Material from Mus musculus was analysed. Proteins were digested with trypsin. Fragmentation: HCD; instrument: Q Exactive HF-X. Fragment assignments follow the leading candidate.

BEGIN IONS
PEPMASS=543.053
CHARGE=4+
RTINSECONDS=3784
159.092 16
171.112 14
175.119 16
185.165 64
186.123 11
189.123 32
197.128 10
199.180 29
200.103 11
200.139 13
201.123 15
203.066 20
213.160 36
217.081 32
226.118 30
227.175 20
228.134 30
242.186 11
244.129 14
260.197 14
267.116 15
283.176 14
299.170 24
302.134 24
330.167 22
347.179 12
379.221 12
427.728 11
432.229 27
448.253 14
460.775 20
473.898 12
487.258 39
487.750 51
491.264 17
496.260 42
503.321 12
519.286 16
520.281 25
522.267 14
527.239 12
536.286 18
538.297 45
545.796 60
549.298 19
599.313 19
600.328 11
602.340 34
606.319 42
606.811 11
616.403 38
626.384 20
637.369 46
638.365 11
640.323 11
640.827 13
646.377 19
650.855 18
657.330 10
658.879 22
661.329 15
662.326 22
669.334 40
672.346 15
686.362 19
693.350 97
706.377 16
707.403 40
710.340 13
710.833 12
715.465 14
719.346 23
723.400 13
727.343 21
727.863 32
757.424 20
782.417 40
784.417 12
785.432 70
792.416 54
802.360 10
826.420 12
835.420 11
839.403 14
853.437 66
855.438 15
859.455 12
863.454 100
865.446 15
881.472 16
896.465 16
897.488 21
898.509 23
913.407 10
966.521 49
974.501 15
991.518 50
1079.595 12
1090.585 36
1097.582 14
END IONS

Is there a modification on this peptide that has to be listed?
No, none.

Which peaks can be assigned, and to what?
171.11,AV internal
175.12,y1
185.17,IV-CO internal
199.18,LI-CO internal
200.10,QA internal
200.14,VQ-CO internal
213.16,IV internal
217.08,SE internal
226.12,PAG internal
227.18,LI internal
228.13,VQ internal
299.17,VQA internal
330.17,SEL internal
347.18,y6^2
432.23,y8^2
487.26,y9-H2O^2
487.75,y9-NH3^2
496.26,y9^2
519.29,y4
520.28,b6-H2O
538.30,b6
545.80,y10^2
602.34,y11^2
606.32,y5
637.37,b7
658.88,y12^2
693.35,y6
706.38,b8-H2O
723.40,y13^2
792.42,y7
835.42,b9-H2O
853.44,b9
863.45,y8
966.52,b10
974.50,y9-NH3
991.52,y9
1079.60,b11
1090.59,y10

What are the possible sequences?
#1 KPAGPSVSELIVQAVSSSKER (secure, 99%)